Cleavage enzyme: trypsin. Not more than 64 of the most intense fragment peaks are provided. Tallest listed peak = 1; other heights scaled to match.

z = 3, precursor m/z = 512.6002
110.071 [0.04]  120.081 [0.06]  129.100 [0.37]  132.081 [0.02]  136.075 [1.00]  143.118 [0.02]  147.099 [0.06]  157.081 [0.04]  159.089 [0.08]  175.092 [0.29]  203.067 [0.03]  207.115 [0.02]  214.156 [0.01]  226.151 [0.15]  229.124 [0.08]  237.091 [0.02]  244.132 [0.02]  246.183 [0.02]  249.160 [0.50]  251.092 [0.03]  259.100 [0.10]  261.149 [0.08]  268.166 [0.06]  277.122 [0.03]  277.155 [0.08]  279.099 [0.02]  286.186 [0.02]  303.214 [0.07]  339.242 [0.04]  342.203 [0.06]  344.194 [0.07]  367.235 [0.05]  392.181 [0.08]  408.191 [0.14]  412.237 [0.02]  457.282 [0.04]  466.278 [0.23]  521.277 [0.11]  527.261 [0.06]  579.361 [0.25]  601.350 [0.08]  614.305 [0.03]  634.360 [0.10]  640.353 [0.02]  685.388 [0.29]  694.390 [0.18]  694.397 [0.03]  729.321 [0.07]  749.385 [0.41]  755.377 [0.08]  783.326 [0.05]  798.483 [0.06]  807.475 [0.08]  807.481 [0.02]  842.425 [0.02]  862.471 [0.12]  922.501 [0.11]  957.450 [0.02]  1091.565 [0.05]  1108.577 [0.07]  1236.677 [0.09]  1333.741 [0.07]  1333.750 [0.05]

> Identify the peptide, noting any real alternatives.
DSPKWDLDLYKR (confidence 0.99)

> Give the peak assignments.
imm Y: 136.075
b2: 203.067
y2-NH3: 286.186
y2: 303.214
internal LDL: 342.203
internal DLY: 392.181
internal PKW: 412.237
y3: 466.278
internal PKWD: 527.261
y4: 579.361
y5: 694.390
b6: 729.321
internal PKWDLD: 755.377
y6: 807.475
y7: 922.501
y8-NH3: 1091.565
y8: 1108.577
y9: 1236.677
y10: 1333.741

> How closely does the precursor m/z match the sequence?
The expected m/z is 512.5999, making the error +0.5 ppm.

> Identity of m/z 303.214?
The ion y2 gives the peak at m/z 303.214; it corresponds to the last 2 residues (KR), charge 1+.

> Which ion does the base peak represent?
m/z 136.075 is due to imm Y, that is, the immonium ion of tyrosine.

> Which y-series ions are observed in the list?
y2, y3, y4, y5, y6, y7, y8, y9 and y10.